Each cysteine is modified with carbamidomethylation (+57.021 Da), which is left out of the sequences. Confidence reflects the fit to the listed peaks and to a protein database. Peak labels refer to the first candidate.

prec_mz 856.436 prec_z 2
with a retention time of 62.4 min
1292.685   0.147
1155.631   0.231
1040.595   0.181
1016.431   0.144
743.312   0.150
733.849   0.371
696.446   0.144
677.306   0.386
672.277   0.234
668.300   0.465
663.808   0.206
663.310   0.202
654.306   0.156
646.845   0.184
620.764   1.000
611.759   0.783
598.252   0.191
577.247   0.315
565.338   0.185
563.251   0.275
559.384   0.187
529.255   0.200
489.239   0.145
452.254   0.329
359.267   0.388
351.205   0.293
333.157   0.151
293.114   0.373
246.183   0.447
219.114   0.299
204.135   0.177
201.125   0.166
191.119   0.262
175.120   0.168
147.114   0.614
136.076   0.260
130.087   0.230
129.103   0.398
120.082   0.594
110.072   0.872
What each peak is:
ion	m/z
y1	147.114
y2	246.183
y3	359.267
y5	559.384
y6	696.446
y9	1040.595
y10	1155.631
y11	1292.685
y11²⁺	646.845
b2	219.114
b3	333.157
b6	672.277
b7	743.312
b9	1016.431
b10²⁺	577.247
b11²⁺	620.764
b12²⁺	677.306
b13²⁺	733.849
y1-H2O	129.103
y1-NH3	130.087
b11-H2O²⁺	611.759
b12-H2O²⁺	668.300
a2	191.119
internal SI	201.125
immonium H	110.072
immonium F	120.082
Sequence: FANSHDASWHSILVK - 0.99
Modified residues: none
Chemical formula: C78H114N22O22
Intensity explained: 75%
Bond coverage: 12 of 14
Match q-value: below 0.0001
Source protein: Phosphatidyl synthase (SRG1, A0A1D8PNE5)
Protein's organism: Candida albicans
Observed mass: 1710.857 Da

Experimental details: Sample organism: Candida albicans. Sample conditions: material: isolated mitochondria; extract: FASP trypsin digest. Protein cleavage by trypsin. Measured on LTQ Orbitrap Elite (HCD).